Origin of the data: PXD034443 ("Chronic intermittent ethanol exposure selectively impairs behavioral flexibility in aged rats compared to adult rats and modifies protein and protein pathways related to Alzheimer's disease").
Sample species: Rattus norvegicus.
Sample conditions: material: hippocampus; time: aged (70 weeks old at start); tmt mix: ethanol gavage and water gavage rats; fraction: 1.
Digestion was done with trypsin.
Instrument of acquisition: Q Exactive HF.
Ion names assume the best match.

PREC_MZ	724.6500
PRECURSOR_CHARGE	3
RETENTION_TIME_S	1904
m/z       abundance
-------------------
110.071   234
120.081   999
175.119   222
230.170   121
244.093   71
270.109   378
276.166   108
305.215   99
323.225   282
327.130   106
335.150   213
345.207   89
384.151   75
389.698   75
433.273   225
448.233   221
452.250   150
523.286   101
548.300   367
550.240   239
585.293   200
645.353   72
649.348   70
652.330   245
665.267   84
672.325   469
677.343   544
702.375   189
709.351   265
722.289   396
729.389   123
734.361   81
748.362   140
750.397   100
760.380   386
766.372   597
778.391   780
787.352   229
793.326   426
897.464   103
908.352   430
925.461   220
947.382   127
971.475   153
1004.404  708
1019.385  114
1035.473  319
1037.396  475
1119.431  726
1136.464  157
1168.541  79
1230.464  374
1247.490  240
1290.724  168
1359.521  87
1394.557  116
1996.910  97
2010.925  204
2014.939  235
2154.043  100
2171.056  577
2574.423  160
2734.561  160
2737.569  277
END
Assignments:
y1 +R 175.119
y2 +C(cam) 335.150
y3 +L 448.233
y4 +H 585.293
y5 +S 672.325
y6 +D 787.352
y7 +C(cam) 947.382
y8 +G 1004.404
y9 +D 1119.431
y10 +Q 1247.490
y11 +F 1394.557
b1 +(tmtpro)-Q 433.273
b2 +D 548.300
b3 +E 677.343
b4 +T 778.391
b5 +F 925.461
b7 +QD 1168.541
y10-NH3 1230.464
b4-H2O 760.380
a3 649.348
a4 750.397
a5 897.464
int(QD) 244.093
immonium H 110.071
immonium F 120.081
cleaved tag 305.215
Candidates, best first:
* (tmtpro)-QDETFQDGC(cam)DSHLC(cam)R (high)
Modifications: a TMTpro tag on the N-terminus, carbamidomethylation on C9 and carbamidomethylation on C14; Formula: C81[13C]7H135N25[15N]2O33S2; Calculated monoisotopic mass: 2170.9333 Da; Precursor error: -2.3 ppm; Intensity explained: 50%; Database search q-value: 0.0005; Protein match: von Willebrand factor (Vwf, F1M957); Location: 2662-2676; Neutral mass: 2170.928 Da